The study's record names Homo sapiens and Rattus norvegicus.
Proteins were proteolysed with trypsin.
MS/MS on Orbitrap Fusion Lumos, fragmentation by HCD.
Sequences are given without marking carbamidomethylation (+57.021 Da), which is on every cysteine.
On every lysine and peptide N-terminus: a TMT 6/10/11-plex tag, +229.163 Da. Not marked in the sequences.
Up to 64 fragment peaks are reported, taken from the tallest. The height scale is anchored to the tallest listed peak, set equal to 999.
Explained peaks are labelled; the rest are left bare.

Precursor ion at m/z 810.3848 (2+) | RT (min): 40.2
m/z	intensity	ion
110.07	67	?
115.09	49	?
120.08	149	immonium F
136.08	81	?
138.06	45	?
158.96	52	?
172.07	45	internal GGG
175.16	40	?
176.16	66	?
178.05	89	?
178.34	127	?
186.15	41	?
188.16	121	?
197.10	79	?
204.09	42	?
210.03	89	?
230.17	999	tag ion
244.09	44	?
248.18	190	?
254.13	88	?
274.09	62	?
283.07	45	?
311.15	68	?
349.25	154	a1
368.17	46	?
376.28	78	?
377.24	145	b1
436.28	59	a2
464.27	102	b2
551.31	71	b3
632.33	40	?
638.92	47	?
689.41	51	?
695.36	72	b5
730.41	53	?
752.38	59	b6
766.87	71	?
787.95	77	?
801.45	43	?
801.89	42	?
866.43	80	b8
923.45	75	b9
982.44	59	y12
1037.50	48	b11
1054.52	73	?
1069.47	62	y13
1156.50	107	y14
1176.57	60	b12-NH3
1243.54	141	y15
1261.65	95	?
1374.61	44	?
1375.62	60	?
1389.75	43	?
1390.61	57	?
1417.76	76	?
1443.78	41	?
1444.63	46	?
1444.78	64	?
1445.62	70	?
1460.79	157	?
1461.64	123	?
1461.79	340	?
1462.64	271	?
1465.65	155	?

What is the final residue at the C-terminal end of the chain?
Serine, S.

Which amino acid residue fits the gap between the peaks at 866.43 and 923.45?
Peak-to-peak difference 57.02; matches glycine (G), residue mass 57.02.

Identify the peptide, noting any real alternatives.
FSSSGGGGGGGRFSSS (0.99)

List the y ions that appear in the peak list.
y12, y13, y14 and y15.